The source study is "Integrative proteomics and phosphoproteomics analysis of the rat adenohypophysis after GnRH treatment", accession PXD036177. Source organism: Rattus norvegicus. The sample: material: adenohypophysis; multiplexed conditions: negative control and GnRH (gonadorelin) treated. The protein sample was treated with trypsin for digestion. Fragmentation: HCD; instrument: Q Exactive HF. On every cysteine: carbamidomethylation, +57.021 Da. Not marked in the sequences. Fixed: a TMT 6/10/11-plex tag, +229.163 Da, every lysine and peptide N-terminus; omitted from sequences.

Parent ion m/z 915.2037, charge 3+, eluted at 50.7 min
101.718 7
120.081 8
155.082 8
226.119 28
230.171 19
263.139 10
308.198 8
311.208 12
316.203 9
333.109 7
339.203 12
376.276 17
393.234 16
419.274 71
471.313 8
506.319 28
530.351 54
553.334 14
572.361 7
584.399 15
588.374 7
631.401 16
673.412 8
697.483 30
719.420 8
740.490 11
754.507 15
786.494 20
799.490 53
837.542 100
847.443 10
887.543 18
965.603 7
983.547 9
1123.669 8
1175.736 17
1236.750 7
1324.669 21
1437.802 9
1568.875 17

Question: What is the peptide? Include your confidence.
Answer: QILLGPNTGLSGGMPGALPPLPGK
Confidence: 0.99
Competing matches: none found

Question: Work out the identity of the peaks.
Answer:
837.54: y6
419.27: y6^2
530.35: y3
697.48: b4
226.12: int. PGA
230.17: intact tag
1175.74: y10
1568.88: b14
376.28: y1
754.51: b5
584.40: b3
339.20: int. PGAL
740.49: y5
1123.67: b9
155.08: int. GP
471.31: b2
308.20: int. LPP
588.37: y10^2
1236.75: b10
965.60: b7

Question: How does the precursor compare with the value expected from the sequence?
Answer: m/z (calc) = 915.2030; error = +0.8 ppm.